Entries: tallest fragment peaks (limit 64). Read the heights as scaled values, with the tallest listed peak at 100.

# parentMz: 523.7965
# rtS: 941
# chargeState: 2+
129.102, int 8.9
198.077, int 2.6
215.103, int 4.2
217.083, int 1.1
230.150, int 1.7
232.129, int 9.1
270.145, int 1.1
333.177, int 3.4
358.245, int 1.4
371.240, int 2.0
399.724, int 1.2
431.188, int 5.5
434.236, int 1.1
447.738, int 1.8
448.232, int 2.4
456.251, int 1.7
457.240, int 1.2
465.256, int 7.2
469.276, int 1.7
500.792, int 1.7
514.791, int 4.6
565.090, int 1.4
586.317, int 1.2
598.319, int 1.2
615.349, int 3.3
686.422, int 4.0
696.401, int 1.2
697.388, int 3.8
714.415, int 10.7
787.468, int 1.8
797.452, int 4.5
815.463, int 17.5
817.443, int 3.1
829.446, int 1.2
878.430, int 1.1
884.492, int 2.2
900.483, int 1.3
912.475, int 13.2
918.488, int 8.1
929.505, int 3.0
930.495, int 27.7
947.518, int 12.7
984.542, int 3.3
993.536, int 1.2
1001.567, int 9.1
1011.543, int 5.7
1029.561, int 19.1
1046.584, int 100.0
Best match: KTKEQVTNV (very high)
Chemical formula: C44H79N13O16; Theoretical neutral mass: 1045.5768 Da; Precursor error: +1.6 ppm; Share of listed intensity explained: 65%; Bonds covered: 7 of 8; Species: Homo sapiens; Order not shown by the fragments: E4-Q5
Peak assignments: y2-NH3 = 215.10; b2 = 230.15; y2 = 232.13; y3 = 333.18; b3 = 358.25; b7-NH3²⁺ = 399.72; b8-H2O²⁺ = 456.25; b8²⁺ = 465.26; b4-H2O = 469.28; precursor-H2O²⁺ = 514.79; b5-NH3 = 598.32; b5 = 615.35; a6 = 686.42; b6-H2O = 696.40; b6-NH3 = 697.39; b6 = 714.42; a7 = 787.47; b7-H2O = 797.45; b7 = 815.46; y7 = 817.44; y8-H2O = 900.48; b8-NH3 = 912.48; y8 = 918.49; b8 = 929.51; precursor = 1046.58

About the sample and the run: Sample source (organism): Homo sapiens. Conditions of this sample: material: primary tumor tissue (colon); clinical group: colorectal adenocarcinoma; extract: HLA class I peptides (W6/32 immunoprecipitation). Undigested sample; no protease applied. The experiment used Orbitrap Ascend as its mass spectrometer.